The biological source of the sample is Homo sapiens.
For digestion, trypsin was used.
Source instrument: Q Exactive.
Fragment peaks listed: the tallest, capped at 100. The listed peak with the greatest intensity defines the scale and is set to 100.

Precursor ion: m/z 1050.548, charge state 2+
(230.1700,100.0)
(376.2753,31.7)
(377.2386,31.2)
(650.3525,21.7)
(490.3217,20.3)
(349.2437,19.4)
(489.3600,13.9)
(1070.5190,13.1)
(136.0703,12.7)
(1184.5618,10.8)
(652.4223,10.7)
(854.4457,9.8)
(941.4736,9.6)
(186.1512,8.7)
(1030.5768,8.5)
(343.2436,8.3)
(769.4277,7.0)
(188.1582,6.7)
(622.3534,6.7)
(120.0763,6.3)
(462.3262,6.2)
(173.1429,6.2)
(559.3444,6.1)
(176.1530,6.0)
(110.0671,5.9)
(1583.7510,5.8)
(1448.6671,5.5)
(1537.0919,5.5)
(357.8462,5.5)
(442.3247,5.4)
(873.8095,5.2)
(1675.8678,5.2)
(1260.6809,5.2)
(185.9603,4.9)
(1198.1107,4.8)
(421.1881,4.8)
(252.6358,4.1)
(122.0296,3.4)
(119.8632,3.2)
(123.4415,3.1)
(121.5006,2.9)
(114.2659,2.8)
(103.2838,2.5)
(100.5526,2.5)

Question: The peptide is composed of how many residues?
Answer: Peptide length = 14 residues.

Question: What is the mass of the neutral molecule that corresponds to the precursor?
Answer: That works out to 2099.081 Da: (m/z − 1.00728) × 2.

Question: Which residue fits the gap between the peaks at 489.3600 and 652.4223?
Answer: The gap equals 163.0623 and corresponds to tyrosine (Y), which has a residue mass of 163.0633.

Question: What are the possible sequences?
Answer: (tmt)-FLC(cam)FGSEGGTYYIK(tmt)
Estimated probability: 0.99

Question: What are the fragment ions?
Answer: 230.1700 [intact tag], 376.2753 [y1], 377.2386 [b1], 650.3525 [b3], 490.3217 [b2], 349.2437 [a1], 489.3600 [y2], 1070.5190 [b7], 1184.5618 [b9], 652.4223 [y3], 854.4457 [b5], 941.4736 [b6], 1030.5768 [y7], 622.3534 [a3], 462.3262 [a2], 1448.6671 [b11], 421.1881 [int(LC(cam)F)]